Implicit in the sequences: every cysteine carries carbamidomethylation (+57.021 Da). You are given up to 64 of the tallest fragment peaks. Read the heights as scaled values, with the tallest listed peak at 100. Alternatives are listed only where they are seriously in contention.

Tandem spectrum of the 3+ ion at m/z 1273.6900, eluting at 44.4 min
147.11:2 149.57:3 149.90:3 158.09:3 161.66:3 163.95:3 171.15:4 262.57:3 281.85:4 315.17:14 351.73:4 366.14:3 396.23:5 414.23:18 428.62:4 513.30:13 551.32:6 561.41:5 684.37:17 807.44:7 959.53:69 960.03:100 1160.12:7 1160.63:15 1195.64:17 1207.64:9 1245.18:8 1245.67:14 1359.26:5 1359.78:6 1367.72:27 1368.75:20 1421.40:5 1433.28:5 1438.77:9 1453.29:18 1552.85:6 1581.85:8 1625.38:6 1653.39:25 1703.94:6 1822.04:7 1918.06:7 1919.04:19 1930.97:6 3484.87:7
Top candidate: VVGSAVGSGSITSNIVASNSLPPATIAPPKPASWADIASK via the M+1 peak [0.80]; or VVGSAVGSGSITSN[Deamidated]IVASNSLPPATIAPPKPASWADIASK [0.10]
Species: Homo sapiens
Peak assignments under the best match:
y1	147.11
a2	171.15
internal SNI	315.17
b5-H2O	396.23
b5	414.23
b6	513.30
internal PPATIA	551.32
y13 2+	684.37
y19 2+	959.53
y19 2+ isotope	960.03
y23 2+	1160.12
y23 2+ isotope	1160.63
y24 2+	1195.64
y25 2+	1245.18
y13	1367.72
y14	1438.77
y31 2+	1552.85
y34 2+	1653.39
y19	1918.06

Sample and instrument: The biological source of the sample is Homo sapiens. The proteins had been digested by trypsin. Fragmentation technique: HCD.